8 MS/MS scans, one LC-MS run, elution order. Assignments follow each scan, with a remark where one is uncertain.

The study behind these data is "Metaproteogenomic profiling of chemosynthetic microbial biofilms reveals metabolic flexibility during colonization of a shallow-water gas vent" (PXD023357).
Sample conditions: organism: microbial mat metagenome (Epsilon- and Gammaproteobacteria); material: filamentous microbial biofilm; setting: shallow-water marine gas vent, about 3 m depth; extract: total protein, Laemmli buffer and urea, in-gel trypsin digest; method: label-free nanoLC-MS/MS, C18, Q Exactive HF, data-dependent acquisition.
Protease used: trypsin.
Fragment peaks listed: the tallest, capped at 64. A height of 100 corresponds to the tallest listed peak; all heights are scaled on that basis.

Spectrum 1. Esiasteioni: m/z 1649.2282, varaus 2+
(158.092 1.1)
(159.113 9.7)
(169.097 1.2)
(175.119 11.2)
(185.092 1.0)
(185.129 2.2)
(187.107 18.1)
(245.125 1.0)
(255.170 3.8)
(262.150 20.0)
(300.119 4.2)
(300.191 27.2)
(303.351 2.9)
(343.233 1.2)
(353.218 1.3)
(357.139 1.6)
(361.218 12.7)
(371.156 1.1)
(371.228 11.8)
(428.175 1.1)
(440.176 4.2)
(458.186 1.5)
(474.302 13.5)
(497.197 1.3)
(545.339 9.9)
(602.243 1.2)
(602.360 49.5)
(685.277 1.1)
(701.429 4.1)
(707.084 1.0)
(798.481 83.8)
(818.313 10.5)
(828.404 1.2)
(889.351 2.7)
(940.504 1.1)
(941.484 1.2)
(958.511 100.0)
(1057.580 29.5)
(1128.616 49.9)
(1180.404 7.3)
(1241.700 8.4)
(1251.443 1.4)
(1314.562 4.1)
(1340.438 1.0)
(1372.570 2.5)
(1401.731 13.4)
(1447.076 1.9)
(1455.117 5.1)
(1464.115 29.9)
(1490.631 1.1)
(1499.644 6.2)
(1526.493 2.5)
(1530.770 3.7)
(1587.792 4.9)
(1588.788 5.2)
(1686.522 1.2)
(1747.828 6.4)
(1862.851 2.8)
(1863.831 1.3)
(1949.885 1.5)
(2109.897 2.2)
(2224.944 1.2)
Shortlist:
#1 SVIAPSN(+0.98)GTGSTDC(+57.02)SDC(+57.02)GEC(+57.02)IAVC(+57.02)PVGALVSR (confidence 90%)
Share of listed intensity explained: 92% | Residues whose order the peaks leave open: S1-V2, P5-N7, G8-T9, G10-T12
Explained peaks:
958.511	y9
798.481	y8
1128.616	y11
602.360	y6
1464.115	y28^2+
1057.580	y10
300.191	b3
262.150	y2
187.107	b2
474.302	y4
1401.731	y13
361.218	y3
371.228	b4
175.119	y1
545.339	y5
159.113	a2
1241.700	y12
1747.828	y16
1499.644	y29^2+
1588.788	y15 M+1
1455.117	y28-H2O^2+
1587.792	y15
300.119	int(PSN(+0.98))
701.429	y7
1314.562	y25^2+
1530.770	y14
1862.851	y17
2109.897	y19
185.129	int(IA)
357.139	int(PSN(+0.98)G)
458.186	int(PSN(+0.98)GT)
1949.885	y18
353.218	b4-H2O
343.233	a4
828.404	b9
941.484	y9-NH3
169.097	b2-H2O
2224.944	y20
371.156	int(APSN(+0.98))
940.504	y9-H2O
1490.631	y29-H2O^2+
158.092	y1-NH3
185.092	int(PS)
245.125	y2-NH3

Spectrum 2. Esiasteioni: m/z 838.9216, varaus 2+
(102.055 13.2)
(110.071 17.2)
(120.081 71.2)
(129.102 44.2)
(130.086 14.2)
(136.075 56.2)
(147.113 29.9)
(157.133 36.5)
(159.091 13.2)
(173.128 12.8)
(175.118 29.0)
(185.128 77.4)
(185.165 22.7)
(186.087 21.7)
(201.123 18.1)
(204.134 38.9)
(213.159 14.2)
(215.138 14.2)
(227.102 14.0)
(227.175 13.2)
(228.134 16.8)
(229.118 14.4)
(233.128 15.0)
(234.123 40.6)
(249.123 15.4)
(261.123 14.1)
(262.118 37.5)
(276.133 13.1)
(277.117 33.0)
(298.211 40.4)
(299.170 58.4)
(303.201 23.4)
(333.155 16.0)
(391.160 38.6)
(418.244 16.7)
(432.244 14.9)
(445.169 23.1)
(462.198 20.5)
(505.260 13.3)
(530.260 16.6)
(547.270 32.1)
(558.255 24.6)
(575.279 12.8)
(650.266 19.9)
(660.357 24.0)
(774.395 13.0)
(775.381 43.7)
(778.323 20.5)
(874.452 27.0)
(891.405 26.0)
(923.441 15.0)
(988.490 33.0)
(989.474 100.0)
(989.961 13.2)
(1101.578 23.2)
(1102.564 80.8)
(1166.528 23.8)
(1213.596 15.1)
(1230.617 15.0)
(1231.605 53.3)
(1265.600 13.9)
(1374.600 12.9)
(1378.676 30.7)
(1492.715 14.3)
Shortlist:
#1 IANFEIDVDIN(+0.98)EVGK (confidence 99%)
Share of listed intensity explained: 65% | Residues whose order the peaks leave open: I1-A2
Explained peaks:
989.474	y9
1102.564	y10
185.128	b2
120.081	F immonium
299.170	b3
1231.605	y11
129.102	y1-H2O
775.381	y7
234.123	int(NF-CO)
204.134	y2
391.160	int(NFE)
262.118	int(NF)
157.133	a2
277.117	int(FE)
547.270	y5
1378.676	y12
147.113	y1
874.452	y8
558.255	b5-NH3
660.357	y6
303.201	y3
186.087	int(AN)
462.198	int(ANFE)
201.123	int(ID-CO)
333.155	int(ANF)
249.123	int(FE-CO)
1213.596	y11-H2O
432.244	y4
229.118	int(ID)
1492.715	y13
130.086	y1-NH3
102.055	E immonium
575.279	b5

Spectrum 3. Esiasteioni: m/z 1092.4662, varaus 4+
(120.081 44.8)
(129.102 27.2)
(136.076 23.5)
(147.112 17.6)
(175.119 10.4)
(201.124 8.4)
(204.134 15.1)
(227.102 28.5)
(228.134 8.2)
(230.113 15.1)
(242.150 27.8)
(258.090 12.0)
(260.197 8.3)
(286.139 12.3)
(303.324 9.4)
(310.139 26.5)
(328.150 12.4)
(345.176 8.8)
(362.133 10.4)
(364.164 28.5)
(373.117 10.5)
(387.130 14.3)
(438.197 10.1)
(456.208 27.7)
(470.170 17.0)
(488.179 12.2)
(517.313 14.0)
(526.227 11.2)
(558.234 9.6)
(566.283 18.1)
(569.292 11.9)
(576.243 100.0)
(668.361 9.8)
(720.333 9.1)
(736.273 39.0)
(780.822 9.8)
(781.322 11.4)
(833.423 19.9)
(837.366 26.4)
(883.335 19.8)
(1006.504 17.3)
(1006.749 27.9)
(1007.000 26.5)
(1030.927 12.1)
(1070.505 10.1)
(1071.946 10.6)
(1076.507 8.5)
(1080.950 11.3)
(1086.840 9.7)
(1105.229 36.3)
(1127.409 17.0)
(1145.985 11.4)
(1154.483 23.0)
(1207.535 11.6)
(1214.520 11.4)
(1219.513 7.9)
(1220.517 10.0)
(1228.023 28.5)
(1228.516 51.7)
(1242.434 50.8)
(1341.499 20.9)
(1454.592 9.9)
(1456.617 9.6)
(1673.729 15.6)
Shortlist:
#1 GDIYKDTYSGHYC(+57.02)IPC(+57.02)ETFFPETQLVDDEFC(+57.02)PDC(+57.02)GK with an M+3 precursor (confidence 90%)
Share of listed intensity explained: 71% | Residues whose order the peaks leave open: G1-I3, Y4-C13, P15-T18, P21-Q24, D28-E29, P32-D33
Explained peaks:
576.243	y5
1228.516	b20^2+ M+1
1242.434	y10
120.081	F immonium
736.273	y6
364.164	y3
1228.023	b20^2+
227.102	int(PE)
242.150	int(QL)
456.208	int(PETQ)
129.102	y1-H2O
310.139	int(PET-H2O)
837.366	b14^2+
136.076	Y immonium
1154.483	b19^2+
1341.499	y11
883.335	y7
147.112	y1
1127.409	y9
1673.729	b14
204.134	y2
230.113	int(TQ)
387.130	int(PC(+57.02)E)
328.150	int(PET)
286.139	b3
488.179	int(PC(+57.02)ET)
258.090	int(PC(+57.02))
569.292	int(PETQL)
781.322	b13^2+ M+1
1080.950	b18^2+
1071.946	b18-H2O^2+
373.117	int(C(+57.02)PD)
1220.517	b11-NH3
1454.592	y12
780.822	b13^2+
668.361	int(PETQLV)
558.234	y5-H2O
345.176	int(KDT)
1219.513	b20-NH3^2+

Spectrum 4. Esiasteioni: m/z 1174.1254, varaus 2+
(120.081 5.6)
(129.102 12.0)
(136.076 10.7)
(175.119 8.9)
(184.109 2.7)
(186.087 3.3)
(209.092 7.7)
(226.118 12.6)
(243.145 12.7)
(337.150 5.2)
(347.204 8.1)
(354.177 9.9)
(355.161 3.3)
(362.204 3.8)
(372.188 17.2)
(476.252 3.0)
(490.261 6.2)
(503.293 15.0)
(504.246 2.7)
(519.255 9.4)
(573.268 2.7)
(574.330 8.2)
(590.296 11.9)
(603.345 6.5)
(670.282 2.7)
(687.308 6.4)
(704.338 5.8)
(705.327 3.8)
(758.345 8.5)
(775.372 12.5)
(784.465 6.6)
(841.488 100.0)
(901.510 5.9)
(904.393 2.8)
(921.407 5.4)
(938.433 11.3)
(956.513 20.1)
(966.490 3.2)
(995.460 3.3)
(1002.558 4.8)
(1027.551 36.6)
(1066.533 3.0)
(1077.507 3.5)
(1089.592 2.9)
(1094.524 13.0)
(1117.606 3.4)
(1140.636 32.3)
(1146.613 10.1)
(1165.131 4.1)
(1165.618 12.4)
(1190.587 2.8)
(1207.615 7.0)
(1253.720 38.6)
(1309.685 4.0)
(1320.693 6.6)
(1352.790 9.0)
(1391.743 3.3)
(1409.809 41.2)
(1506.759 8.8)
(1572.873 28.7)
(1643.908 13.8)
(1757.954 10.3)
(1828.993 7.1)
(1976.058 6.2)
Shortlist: no peptide assigned

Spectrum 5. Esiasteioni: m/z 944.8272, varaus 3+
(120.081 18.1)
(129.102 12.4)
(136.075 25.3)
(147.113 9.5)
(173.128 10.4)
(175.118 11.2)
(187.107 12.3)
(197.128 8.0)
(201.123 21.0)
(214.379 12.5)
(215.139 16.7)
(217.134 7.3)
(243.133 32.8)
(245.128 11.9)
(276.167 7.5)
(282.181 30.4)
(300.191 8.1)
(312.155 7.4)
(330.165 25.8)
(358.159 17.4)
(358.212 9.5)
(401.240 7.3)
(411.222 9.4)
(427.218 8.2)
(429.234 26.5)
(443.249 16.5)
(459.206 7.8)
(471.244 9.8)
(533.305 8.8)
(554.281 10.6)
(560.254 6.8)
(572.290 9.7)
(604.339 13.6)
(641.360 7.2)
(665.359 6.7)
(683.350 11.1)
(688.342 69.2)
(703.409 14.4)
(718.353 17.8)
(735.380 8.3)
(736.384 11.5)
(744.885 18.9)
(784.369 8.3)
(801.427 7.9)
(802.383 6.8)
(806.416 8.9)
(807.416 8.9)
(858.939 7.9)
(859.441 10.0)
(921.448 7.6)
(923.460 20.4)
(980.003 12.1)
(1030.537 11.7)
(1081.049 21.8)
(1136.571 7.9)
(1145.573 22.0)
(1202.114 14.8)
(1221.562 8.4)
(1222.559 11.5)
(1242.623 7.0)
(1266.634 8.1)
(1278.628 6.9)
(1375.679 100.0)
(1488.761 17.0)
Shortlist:
#1 VSLEIETTIEDILPGSGTSADRPTTTK with an M+1 precursor (confidence 99%)
Share of listed intensity explained: 69% | Residues whose order the peaks leave open: V1-S2, G15-D21, R22-T26
Explained peaks:
1375.679	y14
688.342	y14^2+
243.133	int(LE)
282.181	b3-H2O
429.234	b4
330.165	int(SLE)
1145.573	y22^2+
1081.049	y21^2+
201.123	int(SL)
923.460	y18^2+
744.885	y15^2+
358.159	int(IED)
1488.761	y15
215.139	int(TI)
443.249	int(SLEI)
1202.114	y23^2+
703.409	y6
129.102	y1-H2O
187.107	b2
980.003	y19^2+
1030.537	y20^2+
173.128	int(SL-CO)
859.441	y17^2+ M+1
471.244	int(IEDI)
147.113	y1
411.222	b4-H2O
300.191	b3
1266.634	y24^2+
197.128	int(TI-H2O)
1136.571	y22-H2O^2+
858.939	y17^2+
801.427	y16^2+
459.206	int(TIED)
312.155	int(SLE-H2O)
401.240	a4
1278.628	y13

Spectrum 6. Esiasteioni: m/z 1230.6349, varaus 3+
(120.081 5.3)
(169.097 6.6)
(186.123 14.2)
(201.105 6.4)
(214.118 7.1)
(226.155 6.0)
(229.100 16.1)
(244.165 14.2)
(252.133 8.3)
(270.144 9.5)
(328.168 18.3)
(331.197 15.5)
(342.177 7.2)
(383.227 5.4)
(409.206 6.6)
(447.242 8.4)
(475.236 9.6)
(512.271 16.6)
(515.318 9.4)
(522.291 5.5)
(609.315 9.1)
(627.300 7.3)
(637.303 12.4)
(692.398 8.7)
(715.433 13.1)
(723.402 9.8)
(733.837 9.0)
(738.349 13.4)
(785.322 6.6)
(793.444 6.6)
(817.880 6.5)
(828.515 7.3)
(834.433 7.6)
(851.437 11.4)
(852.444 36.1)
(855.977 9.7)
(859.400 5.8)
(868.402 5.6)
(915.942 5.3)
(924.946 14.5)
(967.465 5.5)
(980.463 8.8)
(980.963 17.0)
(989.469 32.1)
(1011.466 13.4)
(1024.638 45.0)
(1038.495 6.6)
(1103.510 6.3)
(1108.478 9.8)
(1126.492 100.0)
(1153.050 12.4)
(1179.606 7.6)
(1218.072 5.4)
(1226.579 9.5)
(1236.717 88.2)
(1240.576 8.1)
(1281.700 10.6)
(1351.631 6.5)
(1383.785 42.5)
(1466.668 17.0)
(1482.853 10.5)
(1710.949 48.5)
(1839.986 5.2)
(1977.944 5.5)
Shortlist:
#1 NVQTGHTLC(+57.02)DPDKPATLEPMVFPDPVISIAVTPK with an M+2 precursor (confidence 99%)
Share of listed intensity explained: 89% | Residues whose order the peaks leave open: N1-V2, T4-H6, P11-K13, P14-A15, P19-M20, P23-D24, P25-V26, S28-I29, A30-T32, P33-K34
Explained peaks:
1126.492	b10
1236.717	y12
1710.949	y16
1024.638	y10
1383.785	y13
852.444	b8 M+1
989.469	b18^2+
328.168	int(PMV)
980.963	b18-NH3^2+
1466.668	b13
512.271	int(PATLE)
229.100	int(PM)
924.946	b17^2+
186.123	a2
244.165	y2
738.349	b7
1011.466	b9
715.433	y7
637.303	b6
1153.050	b21^2+
851.437	b8
1281.700	y24^2+
1482.853	y14
1108.478	b10-H2O
855.977	y16^2+
475.236	int(PMVF)
270.144	int(PAT)
1226.579	b22^2+
515.318	y5
733.837	b13^2+
980.463	b18-H2O^2+
692.398	y13^2+
252.133	int(PAT-H2O)
828.515	y8
342.177	b3
214.118	b2
409.206	int(PDPV)
169.097	int(PA)
817.880	b15^2+
201.105	int(PM-CO)
1103.510	b20^2+
226.155	y2-H2O
859.400	b16-H2O^2+
868.402	b16^2+
1977.944	b18
522.291	int(PDPVI)
383.227	int(PATL)
1218.072	b22-NH3^2+
915.942	b17-H2O^2+
120.081	F immonium
1839.986	y17

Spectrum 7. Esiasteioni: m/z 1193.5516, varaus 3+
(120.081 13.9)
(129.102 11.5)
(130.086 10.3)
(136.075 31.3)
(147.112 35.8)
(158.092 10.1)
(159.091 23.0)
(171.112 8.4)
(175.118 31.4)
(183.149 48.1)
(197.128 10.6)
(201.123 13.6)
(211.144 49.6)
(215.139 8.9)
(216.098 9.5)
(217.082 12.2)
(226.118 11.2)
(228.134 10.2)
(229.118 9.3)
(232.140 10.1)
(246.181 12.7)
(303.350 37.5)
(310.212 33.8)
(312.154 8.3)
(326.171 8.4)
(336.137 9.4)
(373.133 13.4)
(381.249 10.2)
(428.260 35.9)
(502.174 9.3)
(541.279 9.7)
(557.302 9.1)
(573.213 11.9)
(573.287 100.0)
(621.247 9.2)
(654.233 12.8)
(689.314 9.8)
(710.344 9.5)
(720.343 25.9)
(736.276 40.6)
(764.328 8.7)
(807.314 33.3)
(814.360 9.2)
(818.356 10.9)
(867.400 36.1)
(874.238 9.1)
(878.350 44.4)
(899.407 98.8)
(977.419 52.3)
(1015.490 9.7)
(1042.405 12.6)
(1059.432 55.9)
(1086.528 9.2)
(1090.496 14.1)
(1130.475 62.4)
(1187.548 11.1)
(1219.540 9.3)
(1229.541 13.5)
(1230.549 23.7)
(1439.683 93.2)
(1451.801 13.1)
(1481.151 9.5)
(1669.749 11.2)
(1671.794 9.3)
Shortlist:
#1 ADADAEYAAVIEINMSEITEPIVAC(+57.02)PNDPDDVK with an M+3 precursor (confidence 50%)
#2 ADADAEYAAVIEIN(+0.98)MSEITEPIVAC(+57.02)PNDPDDVK with an M+2 precursor (confidence 50%)
Explained peaks (best match):
573.287	y5
899.407	y8
1439.683	y13
1130.475	y10
1059.432	y9
977.419	b10
211.144	int(PI)
183.149	int(PI-CO)
878.350	b9
736.276	b7
147.112	y1
310.212	int(PIV)
807.314	b8
136.075	Y immonium
720.343	y13^2+
1230.549	y11 M+1
1090.496	b11
1229.541	y11
373.133	b4
654.233	int(PNDPDD)
246.181	y2
1042.405	y9-NH3
217.082	int(SE)
573.213	b6
129.102	y1-H2O
197.128	int(IT-H2O)
130.086	y1-NH3
228.134	int(IN)
381.249	int(PIVA)
541.279	int(PIVAC(+57.02))
1219.540	b12
215.139	int(IT)
171.112	int(AV)

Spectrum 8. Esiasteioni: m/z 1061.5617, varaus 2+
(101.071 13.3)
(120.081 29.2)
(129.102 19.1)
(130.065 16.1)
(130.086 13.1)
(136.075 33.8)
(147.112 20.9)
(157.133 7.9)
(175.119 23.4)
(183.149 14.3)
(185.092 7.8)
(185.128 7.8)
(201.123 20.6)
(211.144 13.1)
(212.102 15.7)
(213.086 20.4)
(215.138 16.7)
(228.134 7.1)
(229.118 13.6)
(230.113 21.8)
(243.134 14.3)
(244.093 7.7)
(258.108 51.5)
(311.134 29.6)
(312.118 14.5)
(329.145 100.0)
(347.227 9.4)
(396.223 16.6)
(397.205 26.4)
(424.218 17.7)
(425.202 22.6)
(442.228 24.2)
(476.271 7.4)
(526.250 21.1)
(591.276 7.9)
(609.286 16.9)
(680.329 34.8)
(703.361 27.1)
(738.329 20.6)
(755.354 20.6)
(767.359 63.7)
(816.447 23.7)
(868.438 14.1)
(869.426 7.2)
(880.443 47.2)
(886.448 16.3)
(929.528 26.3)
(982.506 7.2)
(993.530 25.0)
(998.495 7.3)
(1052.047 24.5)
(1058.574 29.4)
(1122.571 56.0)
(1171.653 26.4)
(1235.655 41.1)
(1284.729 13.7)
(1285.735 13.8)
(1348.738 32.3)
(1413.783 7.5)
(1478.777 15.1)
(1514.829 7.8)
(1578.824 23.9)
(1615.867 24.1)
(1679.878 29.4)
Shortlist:
#1 QEAITTELIEIISGM(+15.99)ESLK with an M+1 precursor (confidence 90%)
Share of listed intensity explained: 76% | Residues whose order the peaks leave open: Q1-E2, T6-E7, G14-M15, S17-L18
Explained peaks:
329.145	b3
767.359	y7
1122.571	y10
258.108	b2
880.443	y8
1235.655	y11
680.329	y6
1348.738	y12
311.134	b3-H2O
1679.878	y15
1058.574	y10-CH4SO
703.361	y7-CH4SO
1171.653	y11-CH4SO
929.528	y9-CH4SO
993.530	y9
1052.047	prec-H2O^2+
442.228	b4
1615.867	y15-CH4SO
1578.824	y14
816.447	y8-CH4SO
425.202	b4-NH3
230.113	a2
526.250	b5-NH3
147.112	y1
201.123	int(IS)
755.354	b7-H2O
129.102	y1-H2O
424.218	b4-H2O
215.138	int(IT)
886.448	b8
312.118	b3-NH3
243.134	int(EL)
868.438	b8-H2O
101.071	a1
130.086	y1-NH3
347.227	y3
157.133	int(AI-CO)
1514.829	y14-CH4SO
185.128	int(AI)
1413.783	y13-CH4SO
476.271	y4
982.506	b9-NH3
869.426	b8-NH3